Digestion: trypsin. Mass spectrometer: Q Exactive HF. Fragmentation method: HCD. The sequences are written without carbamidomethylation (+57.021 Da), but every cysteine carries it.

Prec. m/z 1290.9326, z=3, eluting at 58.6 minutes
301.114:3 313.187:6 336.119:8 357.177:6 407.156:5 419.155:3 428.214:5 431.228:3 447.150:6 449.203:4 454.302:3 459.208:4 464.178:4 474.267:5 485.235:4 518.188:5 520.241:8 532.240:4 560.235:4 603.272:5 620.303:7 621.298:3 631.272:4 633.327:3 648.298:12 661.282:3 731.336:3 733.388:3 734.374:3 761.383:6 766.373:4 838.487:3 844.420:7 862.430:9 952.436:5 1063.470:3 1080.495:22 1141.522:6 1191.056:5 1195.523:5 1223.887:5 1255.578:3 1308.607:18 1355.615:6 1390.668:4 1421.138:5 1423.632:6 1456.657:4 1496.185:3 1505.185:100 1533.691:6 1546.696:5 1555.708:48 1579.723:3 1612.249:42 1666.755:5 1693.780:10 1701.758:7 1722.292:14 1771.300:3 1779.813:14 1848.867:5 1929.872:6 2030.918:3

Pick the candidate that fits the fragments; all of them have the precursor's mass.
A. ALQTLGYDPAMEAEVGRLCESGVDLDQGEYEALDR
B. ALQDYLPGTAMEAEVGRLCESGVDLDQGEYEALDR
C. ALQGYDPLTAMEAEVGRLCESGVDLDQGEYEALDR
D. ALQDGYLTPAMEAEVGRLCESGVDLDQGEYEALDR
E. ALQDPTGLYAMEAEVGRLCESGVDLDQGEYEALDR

Pick D, ALQDGYLTPAMEAEVGRLCESGVDLDQGEYEALDR.

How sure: secure, 99%
Peaks accounted for: y27^2 (1505.19); y28^2 (1555.71); y29^2 (1612.25); y9 (1080.50); y11 (1308.61); y32^2 (1779.81); y31^2 (1722.29); b6 (648.30); y30^2 (1693.78); b8 (862.43); internal DGY (336.12); a6 (620.30); b8-18 (844.42); b7 (761.38); b3 (313.19); internal LQD (357.18); y12 (1423.63); y20^2 (1141.52); y24^2 (1355.62); b4 (428.21); y4 (474.27); y28-18^2 (1546.70); y21^2 (1191.06); y25^2 (1421.14); y15 (1666.76); y8 (952.44); y10 (1195.52); y26^2 (1456.66); b5 (485.24); y6 (766.37); b6-17 (631.27); internal DGYL (449.20); y9-17^2 (532.24); internal QDGY (464.18); y9-17 (1063.47); y32-17^2 (1771.30); y27-18^2 (1496.19); a7 (733.39); y22^2 (1255.58); y14 (1579.72); internal QDG (301.11)